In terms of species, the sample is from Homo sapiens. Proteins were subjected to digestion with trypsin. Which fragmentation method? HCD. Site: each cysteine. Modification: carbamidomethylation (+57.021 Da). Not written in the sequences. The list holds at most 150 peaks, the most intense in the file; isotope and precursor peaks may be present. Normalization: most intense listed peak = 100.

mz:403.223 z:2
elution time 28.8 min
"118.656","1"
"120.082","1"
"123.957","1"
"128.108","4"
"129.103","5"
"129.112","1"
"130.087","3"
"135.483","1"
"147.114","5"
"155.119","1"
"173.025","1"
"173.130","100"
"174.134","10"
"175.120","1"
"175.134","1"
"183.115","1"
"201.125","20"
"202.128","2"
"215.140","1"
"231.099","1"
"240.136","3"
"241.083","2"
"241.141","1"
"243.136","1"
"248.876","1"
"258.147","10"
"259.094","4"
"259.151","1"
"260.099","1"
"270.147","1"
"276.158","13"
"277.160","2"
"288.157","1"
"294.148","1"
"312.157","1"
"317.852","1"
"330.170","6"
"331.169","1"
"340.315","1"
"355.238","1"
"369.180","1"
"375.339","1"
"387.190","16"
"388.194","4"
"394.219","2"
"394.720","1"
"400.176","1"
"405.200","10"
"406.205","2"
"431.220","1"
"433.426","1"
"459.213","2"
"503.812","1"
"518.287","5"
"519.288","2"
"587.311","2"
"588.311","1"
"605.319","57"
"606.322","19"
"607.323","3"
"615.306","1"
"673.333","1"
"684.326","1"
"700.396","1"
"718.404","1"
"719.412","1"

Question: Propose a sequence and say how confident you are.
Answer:
1. SLSIEEK 99%

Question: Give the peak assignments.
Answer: [(129.10, "y1-H2O"), (130.09, "y1-NH3"), (147.11, "y1"), (173.13, "a2"), (174.13, "a2 13C"), (183.12, "b2-H2O"), (201.13, "b2"), (202.13, "b2 13C"), (215.14, "int(IE-CO)"), (231.10, "int(EE-CO)"), (241.08, "int(EE-H2O)"), (243.14, "int(IE)"), (258.15, "y2-H2O"), (259.09, "int(EE)"), (259.15, "y2-H2O 13C"), (260.10, "int(EE) 13C"), (270.15, "b3-H2O"), (276.16, "y2"), (277.16, "y2 13C"), (288.16, "b3"), (312.16, "int(SIE-H2O)"), (330.17, "int(SIE)"), (387.19, "y3-H2O"), (388.19, "y3-H2O 13C"), (394.22, "p-H2O++"), (394.72, "p-H2O++ 13C"), (405.20, "y3"), (406.21, "y3 13C"), (459.21, "int(SIEE)"), (518.29, "y4"), (519.29, "y4 13C"), (587.31, "y5-H2O"), (588.31, "y5-H2O 13C"), (605.32, "y5"), (606.32, "y5 13C"), (607.32, "y5 13C2"), (700.40, "y6-H2O"), (718.40, "y6"), (719.41, "y6 13C")]

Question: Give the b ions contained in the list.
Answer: b2 and b3.

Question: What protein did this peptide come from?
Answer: Tigger transposable element-derived protein 4 (TIGD4, Q8IY51), residues 20 to 26.

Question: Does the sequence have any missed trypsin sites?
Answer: No, none.